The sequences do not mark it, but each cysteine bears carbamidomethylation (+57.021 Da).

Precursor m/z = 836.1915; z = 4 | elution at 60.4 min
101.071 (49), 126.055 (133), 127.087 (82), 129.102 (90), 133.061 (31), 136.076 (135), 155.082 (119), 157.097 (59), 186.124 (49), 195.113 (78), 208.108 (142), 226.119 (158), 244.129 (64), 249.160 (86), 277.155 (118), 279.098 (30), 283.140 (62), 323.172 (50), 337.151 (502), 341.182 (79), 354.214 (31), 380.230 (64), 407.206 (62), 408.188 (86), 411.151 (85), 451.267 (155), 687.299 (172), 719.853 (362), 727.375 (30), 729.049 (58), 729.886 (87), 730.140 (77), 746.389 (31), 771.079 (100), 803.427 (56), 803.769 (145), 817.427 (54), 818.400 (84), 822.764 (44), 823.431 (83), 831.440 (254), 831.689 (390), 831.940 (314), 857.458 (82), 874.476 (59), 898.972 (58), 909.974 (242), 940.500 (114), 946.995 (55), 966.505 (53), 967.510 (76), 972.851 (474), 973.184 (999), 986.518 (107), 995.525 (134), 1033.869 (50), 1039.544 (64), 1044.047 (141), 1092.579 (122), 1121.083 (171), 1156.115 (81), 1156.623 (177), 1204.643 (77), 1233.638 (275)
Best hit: QPQAPPAGKPQGPPPPPQGGRPPRPAQGQQPPQ picked at isotope +1 (confidence 0.90)
PTMs: none; Molecular formula: C147H230N48O42; Monoisotopic mass: 3339.7337 Da; Intensity explained: 59%; Cleavages seen: 11 of 32; Protein's organism: Homo sapiens; Observed mass: 3340.737 Da (M+1 peak)
Peak identities: 101.071 is a1, 208.108 is b2-H2O, 226.119 is b2, 244.129 is y2, 283.140 is internal PQG, 323.172 is y3-H2O, 337.151 is b3-NH3, 341.182 is y3, 354.214 is internal KPQ, 407.206 is b4-H2O, 408.188 is b4-NH3, 451.267 is internal PPAGK, 822.764 is y24 3+, 831.440 is precursor-H2O 4+, 831.689 is precursor-NH3 4+, 831.940 is precursor-NH3 4+ isotope, 857.458 is b9-H2O, 940.500 is y28 3+, 946.995 is y18 2+, 972.851 is y29 3+, 973.184 is y29 3+ isotope, 995.525 is y19 2+, 1044.047 is y20 2+, 1092.579 is y21 2+, 1121.083 is y22 2+, 1233.638 is y24 2+

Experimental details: The material is from Homo sapiens. Conditions of this sample: material: stimulated saliva; extract: LysC and trypsin digest; method: nano-LC C18 reversed phase, Q Exactive HF, top12 DDA HCD. Fragmentation by HCD.